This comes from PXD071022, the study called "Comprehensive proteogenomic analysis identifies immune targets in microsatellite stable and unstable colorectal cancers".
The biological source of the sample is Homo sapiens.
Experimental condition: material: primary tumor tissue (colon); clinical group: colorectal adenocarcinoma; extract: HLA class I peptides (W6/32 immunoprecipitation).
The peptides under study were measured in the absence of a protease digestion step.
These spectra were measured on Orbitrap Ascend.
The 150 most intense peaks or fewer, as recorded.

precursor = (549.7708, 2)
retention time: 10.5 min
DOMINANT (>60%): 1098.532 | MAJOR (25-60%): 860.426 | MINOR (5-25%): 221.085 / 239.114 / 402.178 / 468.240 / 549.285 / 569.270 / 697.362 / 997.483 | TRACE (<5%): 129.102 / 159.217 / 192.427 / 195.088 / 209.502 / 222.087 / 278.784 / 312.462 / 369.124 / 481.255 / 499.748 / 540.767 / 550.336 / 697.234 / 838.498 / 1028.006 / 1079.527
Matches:
* THYKSGSRY (secure)
Modifications: none; Elemental formula: C48H71N15O15; Theoretical neutral mass: 1097.5254 Da; Error: +1.5 ppm; Bond coverage: 4 of 8; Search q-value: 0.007; From protein: Serine/arginine-rich splicing factor 10 (SRSF10, O75494); Residues: 215-223; Precursor neutral mass: 1097.527 Da
Peak identities:
| m/z | ion |
|---|---|
| 239.11 | b2 |
| 402.18 | b3 |
| 540.77 | p-H2O++ |
| 569.27 | y5 |
| 697.36 | y6 |
| 860.43 | y7 |
| 997.48 | y8 |
| 1098.53 | p |